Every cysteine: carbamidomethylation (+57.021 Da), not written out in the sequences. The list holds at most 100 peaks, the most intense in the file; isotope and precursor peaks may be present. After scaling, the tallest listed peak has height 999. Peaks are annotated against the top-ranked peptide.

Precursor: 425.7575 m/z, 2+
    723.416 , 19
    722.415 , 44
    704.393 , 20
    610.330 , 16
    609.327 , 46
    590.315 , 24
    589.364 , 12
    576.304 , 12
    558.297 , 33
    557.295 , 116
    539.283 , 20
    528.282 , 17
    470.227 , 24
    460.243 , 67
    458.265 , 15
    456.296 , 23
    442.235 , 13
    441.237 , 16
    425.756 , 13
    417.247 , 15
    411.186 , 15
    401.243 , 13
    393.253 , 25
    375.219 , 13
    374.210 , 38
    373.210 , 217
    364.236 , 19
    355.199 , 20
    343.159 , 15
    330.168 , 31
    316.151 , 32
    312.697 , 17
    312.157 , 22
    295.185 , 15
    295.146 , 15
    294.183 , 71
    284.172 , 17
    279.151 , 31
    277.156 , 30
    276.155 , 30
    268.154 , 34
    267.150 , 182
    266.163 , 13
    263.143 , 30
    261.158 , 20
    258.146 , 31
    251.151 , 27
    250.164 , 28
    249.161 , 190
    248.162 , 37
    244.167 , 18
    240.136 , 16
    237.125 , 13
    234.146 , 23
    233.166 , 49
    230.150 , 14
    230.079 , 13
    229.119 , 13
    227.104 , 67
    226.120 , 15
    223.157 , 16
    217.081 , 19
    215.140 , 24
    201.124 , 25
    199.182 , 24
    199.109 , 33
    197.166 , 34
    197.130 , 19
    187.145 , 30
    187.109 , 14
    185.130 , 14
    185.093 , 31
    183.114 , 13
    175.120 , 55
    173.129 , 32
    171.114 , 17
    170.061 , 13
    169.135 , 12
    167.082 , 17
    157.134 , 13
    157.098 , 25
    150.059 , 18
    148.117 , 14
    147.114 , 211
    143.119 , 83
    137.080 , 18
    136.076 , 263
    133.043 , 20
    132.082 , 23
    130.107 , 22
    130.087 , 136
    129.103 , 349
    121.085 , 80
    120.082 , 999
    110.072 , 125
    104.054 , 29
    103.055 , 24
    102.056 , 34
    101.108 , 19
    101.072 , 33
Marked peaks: 147.114 = y1, 294.183 = y2, 393.253 = y3, 609.327 = y5, 722.415 = y6, 458.265 = b4, 704.393 = b6, 129.103 = y1-H2O, 130.087 = y1-NH3, 441.237 = b4-NH3, 101.108 = a1, 417.247 = parent-NH3^2, 425.756 = parent^2, 312.157 = int. LTD-H2O, 316.151 = int. TDV, 330.168 = int. LTD, 120.082 = immonium F, 121.085 = immonium F M+1, 130.107 = y1-H2O M+1, 148.117 = y1 M+1, 295.185 = y2 M+1, 610.330 = y5 M+1, 723.416 = y6 M+1
Best match: KLTDVFK (prob. 0.99)
Modifications: none
Mass error: +5.2 ppm
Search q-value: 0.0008
Protein's organism: Candida albicans
Residues the ladder does not order: T3-D4

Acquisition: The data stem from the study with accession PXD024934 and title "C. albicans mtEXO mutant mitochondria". organism=Candida albicans. The sample: material: isolated mitochondria; extract: FASP trypsin digest. Digest: trypsin. Spectra from LTQ Orbitrap Elite, fragmentation method HCD.